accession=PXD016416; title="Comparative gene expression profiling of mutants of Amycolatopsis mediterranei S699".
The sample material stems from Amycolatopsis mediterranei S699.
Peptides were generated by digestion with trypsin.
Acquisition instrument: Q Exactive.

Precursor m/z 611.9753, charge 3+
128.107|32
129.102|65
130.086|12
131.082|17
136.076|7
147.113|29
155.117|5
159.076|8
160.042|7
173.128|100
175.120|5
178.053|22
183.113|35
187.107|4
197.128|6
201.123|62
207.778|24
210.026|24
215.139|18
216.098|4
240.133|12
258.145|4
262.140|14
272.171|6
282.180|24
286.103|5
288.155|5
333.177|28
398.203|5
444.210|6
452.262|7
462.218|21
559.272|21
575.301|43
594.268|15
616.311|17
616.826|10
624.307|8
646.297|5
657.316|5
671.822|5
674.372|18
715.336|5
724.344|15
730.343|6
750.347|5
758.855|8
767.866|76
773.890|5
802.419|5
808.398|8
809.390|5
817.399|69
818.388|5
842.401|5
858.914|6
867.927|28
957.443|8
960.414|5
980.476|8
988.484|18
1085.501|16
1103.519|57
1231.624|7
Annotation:
147.113,y1
262.140,y2
333.177,y3
462.218,y4
575.301,y5
288.155,y5^2+
674.372,y6
988.484,y9
1103.519,y10
1231.624,y11
616.311,y11^2+
724.344,y13^2+
767.866,y14^2+
817.399,y15^2+
867.927,y16^2+
201.123,b2
129.102,y1-H2O
130.086,y1-NH3
444.210,y4-H2O
1085.501,y10-H2O
671.822,y12-H2O^2+
715.336,y13-H2O^2+
758.855,y14-H2O^2+
808.398,y15-H2O^2+
858.914,y16-H2O^2+
183.113,b2-H2O
282.180,b3-H2O
173.128,a2
187.107,internal VS
240.133,internal EK-H2O
258.145,internal EK
Candidate sequences:
1) VTVSSEKN[Deamidated]GEQVLEADK (0.99)
Mods: deamidation on N8
Elemental formula: C76H128N20O32
Calculated monoisotopic mass: 1832.9004 Da
Precursor error: +2.0 ppm
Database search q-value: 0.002
Species: Amycolatopsis mediterranei
Order not shown by the fragments: S5-E6, G9-Q11